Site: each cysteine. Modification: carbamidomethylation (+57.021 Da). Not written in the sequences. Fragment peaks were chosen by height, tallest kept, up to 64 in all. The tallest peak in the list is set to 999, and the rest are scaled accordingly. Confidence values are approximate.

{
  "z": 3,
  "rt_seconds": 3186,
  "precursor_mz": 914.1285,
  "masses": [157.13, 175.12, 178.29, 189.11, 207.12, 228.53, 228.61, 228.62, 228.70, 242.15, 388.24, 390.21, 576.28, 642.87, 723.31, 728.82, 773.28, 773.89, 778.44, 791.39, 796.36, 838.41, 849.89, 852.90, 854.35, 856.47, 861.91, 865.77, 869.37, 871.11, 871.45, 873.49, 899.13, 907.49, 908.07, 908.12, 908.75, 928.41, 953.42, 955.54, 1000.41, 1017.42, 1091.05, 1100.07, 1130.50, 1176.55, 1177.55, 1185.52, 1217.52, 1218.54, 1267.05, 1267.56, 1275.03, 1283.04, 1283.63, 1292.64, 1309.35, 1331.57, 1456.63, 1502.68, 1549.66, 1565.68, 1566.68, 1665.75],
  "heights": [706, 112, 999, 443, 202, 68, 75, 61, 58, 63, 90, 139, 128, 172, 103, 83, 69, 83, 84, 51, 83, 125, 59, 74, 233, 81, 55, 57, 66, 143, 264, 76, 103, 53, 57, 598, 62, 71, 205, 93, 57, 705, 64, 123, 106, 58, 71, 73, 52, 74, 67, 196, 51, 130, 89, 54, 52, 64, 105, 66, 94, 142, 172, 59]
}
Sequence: ERQEQQEQEAAELQAVTAIAEGRR, strong, 90%
Formula: C111H186N38O43 | Precursor error: +3.7 ppm | Intensity explained: 24% | From protein: DNA-directed RNA polymerase subunit omega (rpoZ, P0A802) | Precursor neutral mass: 2739.364 Da | Order taken from the database: R2-E7, Q8-E9, A10-E12, L13-V16, T17-E21, G22-R23
Assigned peaks:
| m/z | ion |
|---|---|
| 908.12 | p-18^3 |
| 871.45 | y23^3+i |
| 642.87 | y12^2 |
| 871.11 | y23^3 |
| 175.12 | y1 |
| 1456.63 | b12 |
| 955.54 | y9-17 |
| 388.24 | y3 |
| 1283.63 | b23^2 |
| 778.44 | y15^2 |
| 728.82 | b12^2 |
| 856.47 | y8-17 |
| 873.49 | y8 |
| 1185.52 | b9 |
| 928.41 | b7 |
| 1091.05 | y20-17^2 |

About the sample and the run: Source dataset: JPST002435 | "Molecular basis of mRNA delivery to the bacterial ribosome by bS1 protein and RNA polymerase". The sample derives from Escherichia coli. Proteolysis was carried out with trypsin. The peptide ions were fragmented by HCD; the mass spectrometer was Orbitrap Fusion Lumos.